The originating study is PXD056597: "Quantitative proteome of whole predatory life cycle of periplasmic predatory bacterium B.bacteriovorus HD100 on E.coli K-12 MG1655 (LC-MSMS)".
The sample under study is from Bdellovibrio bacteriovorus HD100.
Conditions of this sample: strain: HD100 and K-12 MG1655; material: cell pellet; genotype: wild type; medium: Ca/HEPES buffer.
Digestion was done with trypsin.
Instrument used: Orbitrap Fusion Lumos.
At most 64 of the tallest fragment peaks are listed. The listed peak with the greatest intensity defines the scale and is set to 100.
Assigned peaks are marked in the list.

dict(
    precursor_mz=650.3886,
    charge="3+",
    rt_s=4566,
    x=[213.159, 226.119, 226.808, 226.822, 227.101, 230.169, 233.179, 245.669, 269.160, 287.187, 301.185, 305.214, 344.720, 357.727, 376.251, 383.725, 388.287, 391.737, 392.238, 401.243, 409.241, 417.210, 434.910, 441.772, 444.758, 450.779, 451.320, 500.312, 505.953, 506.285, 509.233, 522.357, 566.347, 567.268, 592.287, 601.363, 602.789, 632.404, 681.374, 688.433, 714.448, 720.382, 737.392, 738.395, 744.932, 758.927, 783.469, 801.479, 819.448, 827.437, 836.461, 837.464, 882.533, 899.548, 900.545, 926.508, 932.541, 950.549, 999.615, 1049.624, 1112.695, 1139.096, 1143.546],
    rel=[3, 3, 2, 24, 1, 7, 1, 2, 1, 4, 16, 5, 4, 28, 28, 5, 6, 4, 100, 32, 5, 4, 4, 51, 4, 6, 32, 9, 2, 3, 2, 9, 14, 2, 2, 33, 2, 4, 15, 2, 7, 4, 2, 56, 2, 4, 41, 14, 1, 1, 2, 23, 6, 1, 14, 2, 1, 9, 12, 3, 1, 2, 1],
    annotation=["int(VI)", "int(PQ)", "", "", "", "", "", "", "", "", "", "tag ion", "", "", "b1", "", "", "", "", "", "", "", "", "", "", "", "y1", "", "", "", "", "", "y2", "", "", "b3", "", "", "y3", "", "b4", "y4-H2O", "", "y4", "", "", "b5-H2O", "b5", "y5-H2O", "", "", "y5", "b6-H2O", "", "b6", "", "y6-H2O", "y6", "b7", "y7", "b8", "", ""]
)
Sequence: [TMTpro]-APQLSVVIVGDDK[TMTpro] (confidence 99%)
Mods: a TMTpro tag on the N-terminus and a TMTpro tag on K13
Chemical formula: C75[13C]14H151N17[15N]4O26
Calculated monoisotopic mass: 1948.1490 Da
Share of listed intensity explained: 47%
Bonds covered: 11 of 12
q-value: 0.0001
From protein: Bifunctional protein FolD (folD, Q6MI74)
Species: Bdellovibrio bacteriovorus
Stretches of unproven order: P2-Q3